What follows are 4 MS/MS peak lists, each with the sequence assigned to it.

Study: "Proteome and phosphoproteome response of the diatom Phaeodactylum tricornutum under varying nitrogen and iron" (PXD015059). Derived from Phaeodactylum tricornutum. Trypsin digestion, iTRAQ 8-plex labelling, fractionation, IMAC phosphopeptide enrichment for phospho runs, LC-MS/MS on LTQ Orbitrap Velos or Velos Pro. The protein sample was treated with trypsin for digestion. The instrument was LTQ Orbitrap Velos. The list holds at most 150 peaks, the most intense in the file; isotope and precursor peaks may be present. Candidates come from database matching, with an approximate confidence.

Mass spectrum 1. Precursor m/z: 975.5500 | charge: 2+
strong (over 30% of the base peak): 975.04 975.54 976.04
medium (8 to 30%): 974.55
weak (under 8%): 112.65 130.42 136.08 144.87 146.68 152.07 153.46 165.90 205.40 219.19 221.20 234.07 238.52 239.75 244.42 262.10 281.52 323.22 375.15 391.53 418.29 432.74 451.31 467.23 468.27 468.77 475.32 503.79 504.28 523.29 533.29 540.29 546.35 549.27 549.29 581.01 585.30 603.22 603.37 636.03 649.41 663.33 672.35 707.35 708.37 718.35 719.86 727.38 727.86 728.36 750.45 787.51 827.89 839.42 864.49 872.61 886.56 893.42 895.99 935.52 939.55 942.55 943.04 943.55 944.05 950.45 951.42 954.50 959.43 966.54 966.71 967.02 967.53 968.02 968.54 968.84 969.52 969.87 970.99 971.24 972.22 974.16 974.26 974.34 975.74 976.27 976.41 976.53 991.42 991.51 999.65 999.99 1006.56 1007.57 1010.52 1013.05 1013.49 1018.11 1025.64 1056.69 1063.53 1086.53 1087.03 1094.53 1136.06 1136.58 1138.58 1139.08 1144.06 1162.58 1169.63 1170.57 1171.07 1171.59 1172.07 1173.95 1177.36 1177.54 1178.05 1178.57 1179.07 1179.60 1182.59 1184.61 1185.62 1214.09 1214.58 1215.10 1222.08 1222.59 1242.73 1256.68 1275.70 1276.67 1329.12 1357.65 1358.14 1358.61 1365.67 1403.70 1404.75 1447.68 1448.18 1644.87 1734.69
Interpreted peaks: parent++ at 975.04; parent++ M+1 at 975.54; parent++ M+2 at 976.04; parent-CH4SO++ at 943.04; parent-CH4SO++ M+1 at 943.55; parent-CH4SO++ M+2 at 944.05; y7 at 707.35; b7 at 886.56; b2 at 475.32; b8 at 999.65; b3 at 546.35; y12 at 1162.58; b4 at 603.37; y15 at 1403.70; parent-NH3++ at 966.54; y10 at 950.45; b6 at 787.51; y11 at 1063.53; b11 at 1242.73; y13 at 1275.70; b9 at 1056.69; y9 at 893.42
Candidates, best first: {"[iTRAQ8plex]-GLAGALVLGADAVAM[Oxidation]GSR as its M+1 isotope": 0.98}
Calculated monoisotopic mass: 1948.0719 Da

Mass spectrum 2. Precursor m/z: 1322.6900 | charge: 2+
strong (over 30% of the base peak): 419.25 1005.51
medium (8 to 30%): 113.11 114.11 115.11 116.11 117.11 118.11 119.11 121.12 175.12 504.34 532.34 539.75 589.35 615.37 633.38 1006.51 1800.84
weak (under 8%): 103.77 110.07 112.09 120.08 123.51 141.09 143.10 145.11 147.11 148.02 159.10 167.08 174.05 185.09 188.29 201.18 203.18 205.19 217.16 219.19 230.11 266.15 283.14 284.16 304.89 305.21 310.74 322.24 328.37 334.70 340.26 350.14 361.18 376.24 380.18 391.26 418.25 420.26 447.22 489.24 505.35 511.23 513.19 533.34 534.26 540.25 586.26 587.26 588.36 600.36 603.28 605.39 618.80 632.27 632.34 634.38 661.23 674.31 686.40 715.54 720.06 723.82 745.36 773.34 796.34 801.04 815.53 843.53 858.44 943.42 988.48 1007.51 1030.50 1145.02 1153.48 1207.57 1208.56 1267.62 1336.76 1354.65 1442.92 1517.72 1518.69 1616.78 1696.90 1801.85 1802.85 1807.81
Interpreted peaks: b1 at 419.25; y9 at 1005.51; tag reporter at 113.11; tag reporter at 117.11; tag reporter at 121.12; b2 at 532.34; tag reporter at 116.11; a2 at 504.34; tag reporter at 119.11; tag reporter at 114.11; tag reporter at 118.11; b3 at 633.38; tag reporter at 115.11; y9 M+1 at 1006.51; b3-H2O at 615.37; y1 at 175.12; y16 at 1800.84; a1 at 391.26; y16 M+1 at 1801.85; y7 at 745.36; y12 at 1354.65; b1 M+1 at 420.26; y5-NH3 at 586.26; b5 at 843.53; a3 at 605.39; y6 at 674.31; y11 M+1 at 1208.56; y11 at 1207.57; a5 at 815.53; y3 at 361.18; y9 M+2 at 1007.51; y5 at 603.28; y8 at 858.44; int(PSV) at 284.16; y16 M+2 at 1802.85; int(PSVY) at 447.22; y4 at 489.24; y13 at 1517.72; b3 M+1 at 634.38; int(PS) at 185.09; y14 at 1616.78; y5-NH3 M+1 at 587.26; y9-NH3 at 988.48; int(FSD) at 350.14; int(PS-H2O) at 167.08; b2 M+1 at 533.34; R-NH3 immonium at 112.09
Candidates, best first: {"[iTRAQ8plex]-NITPLPSVYFSDFIAANQGER as its M+1 isotope": 0.99}
Calculated monoisotopic mass: 2642.3647 Da

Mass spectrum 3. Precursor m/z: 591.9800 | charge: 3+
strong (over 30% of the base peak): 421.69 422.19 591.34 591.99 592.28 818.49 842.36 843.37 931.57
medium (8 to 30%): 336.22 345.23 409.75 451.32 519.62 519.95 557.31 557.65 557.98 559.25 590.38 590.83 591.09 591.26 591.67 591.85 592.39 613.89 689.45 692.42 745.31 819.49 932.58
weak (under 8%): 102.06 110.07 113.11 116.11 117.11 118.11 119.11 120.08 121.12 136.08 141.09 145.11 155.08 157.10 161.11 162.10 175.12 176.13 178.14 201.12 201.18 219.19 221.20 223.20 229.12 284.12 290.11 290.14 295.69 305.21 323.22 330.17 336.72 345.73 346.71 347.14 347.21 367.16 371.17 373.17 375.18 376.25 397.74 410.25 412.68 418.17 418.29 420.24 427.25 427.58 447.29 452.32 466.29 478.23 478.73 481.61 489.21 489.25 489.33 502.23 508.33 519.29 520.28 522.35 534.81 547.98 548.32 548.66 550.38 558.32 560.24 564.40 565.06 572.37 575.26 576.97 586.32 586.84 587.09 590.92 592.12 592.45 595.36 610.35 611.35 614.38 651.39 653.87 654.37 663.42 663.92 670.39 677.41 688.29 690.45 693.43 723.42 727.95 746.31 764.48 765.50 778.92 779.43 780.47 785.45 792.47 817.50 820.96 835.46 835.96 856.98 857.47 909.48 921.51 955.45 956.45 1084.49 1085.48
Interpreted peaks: y8 at 842.36; y8++ at 421.69; b5 at 818.49; y8 M+1 at 843.37; b6 at 931.57; y8++ M+1 at 422.19; b5 M+1 at 819.49; b6 M+1 at 932.58; b4 at 689.45; y7 at 745.31; y5 at 559.25; b3-H2O at 572.37; E immonium at 102.06; tag reporter at 117.11; y2 at 290.14; int(VE) at 229.12; b2 at 489.33; tag reporter at 121.12; y9++ M+1 at 478.73; b4 M+1 at 690.45; y7 M+1 at 746.31; y9++ at 478.23; y9 at 955.45; y1 at 175.12; y6 at 688.29; int(PGE) at 284.12; int(TVE) at 330.17; b1 at 376.25; y4 at 502.23; y10 at 1084.49; int(PG) at 155.08; tag reporter at 116.11; tag reporter at 118.11; tag reporter at 119.11; y8-H2O++ at 412.68; tag reporter at 113.11; y9 M+1 at 956.45; int(TV) at 201.12
Candidates, best first: {"[iTRAQ8plex]-ALTVEIPGEGPDDR as its M+1 isotope": 0.99}
Calculated monoisotopic mass: 1771.9259 Da

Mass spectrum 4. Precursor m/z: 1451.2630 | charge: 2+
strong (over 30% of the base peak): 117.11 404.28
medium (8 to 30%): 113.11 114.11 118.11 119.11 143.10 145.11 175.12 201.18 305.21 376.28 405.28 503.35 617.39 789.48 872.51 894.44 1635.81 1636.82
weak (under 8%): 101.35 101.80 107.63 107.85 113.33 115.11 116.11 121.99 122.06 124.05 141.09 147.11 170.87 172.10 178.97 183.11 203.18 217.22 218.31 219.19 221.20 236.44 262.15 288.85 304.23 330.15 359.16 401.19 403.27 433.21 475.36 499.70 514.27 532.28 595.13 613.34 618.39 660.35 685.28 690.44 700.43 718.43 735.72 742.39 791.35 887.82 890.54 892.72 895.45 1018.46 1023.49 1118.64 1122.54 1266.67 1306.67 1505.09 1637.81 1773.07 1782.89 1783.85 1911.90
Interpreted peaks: tag reporter at 117.11; b1 at 404.28; tag reporter at 119.11; b2 at 503.35; tag reporter at 114.11; whole tag at 305.21; y15 at 1635.81; b3 at 617.39; y15 M+1 at 1636.82; tag reporter at 118.11; tag reporter at 113.11; y8 at 894.44; a1 at 376.28; b6-H2O at 872.51; b1 M+1 at 405.28; y1 at 175.12; b5 at 789.48; b8 at 1118.64; y4 at 433.21; y8 M+1 at 895.45; y9 at 1023.49; b6 at 890.54; a2 at 475.36; b4 at 718.43; y5-H2O at 514.27; y5 at 532.28; y17 at 1911.90; int(PMT) at 330.15; int(PMTA) at 401.19; y12 at 1306.67; y10 at 1122.54; b4-H2O at 700.43; y15 M+2 at 1637.81; y16 at 1782.89; int(PMTALV) at 613.34; a4 at 690.44; y2 at 262.15; y6 at 660.35; y3-NH3 at 359.16; tag reporter at 115.11; tag reporter at 116.11
Candidates, best first: {"[iTRAQ8plex]-VVNTATVEFPMTALVEAYQVGNSR as its M+1 isotope": 0.99}
Calculated monoisotopic mass: 2899.5056 Da